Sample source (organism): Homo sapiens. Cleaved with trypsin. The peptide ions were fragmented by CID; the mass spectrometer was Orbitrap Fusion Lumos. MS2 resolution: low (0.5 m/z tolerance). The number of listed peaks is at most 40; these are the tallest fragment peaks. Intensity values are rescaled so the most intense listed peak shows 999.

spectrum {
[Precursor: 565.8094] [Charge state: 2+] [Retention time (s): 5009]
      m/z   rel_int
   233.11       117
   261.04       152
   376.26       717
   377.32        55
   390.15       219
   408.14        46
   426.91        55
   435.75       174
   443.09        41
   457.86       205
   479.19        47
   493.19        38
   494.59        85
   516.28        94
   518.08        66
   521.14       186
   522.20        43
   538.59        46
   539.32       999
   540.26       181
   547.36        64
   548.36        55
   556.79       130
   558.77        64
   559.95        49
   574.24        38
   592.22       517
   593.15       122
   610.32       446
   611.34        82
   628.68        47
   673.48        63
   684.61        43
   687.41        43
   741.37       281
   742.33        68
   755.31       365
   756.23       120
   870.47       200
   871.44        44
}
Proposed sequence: LFEMAYK(+229.16)
Probability correct: 98%
Modified residues: a TMT 6/10/11-plex tag on K7 | Formula: C51[13C]4H84N9[15N]O13S | Theoretical neutral mass: 1129.6045 Da | Error: -0.2 ppm | Matched intensity: 82% | Bond coverage: 5 of 6 | Protein: Stress-70 protein, mitochondrial (HSPA9, P38646) | Location: 647-653 | Stretches of unproven order: L1-F2
Identified fragments:
| m/z | ion |
|---|---|
| 233.11 | a2 |
| 261.04 | b2 |
| 376.26 | y1 |
| 377.32 | y1 M+1 |
| 390.15 | b3 |
| 435.75 | y5^2 |
| 493.19 | a4 |
| 521.14 | b4 |
| 539.32 | y2 |
| 540.26 | y2 M+1 |
| 556.79 | prec-H2O^2 |
| 574.24 | b5-H2O |
| 592.22 | b5 |
| 593.15 | b5 M+1 |
| 610.32 | y3 |
| 611.34 | y3 M+1 |
| 741.37 | y4 |
| 742.33 | y4 M+1 |
| 755.31 | b6 |
| 756.23 | b6 M+1 |
| 870.47 | y5 |
| 871.44 | y5 M+1 |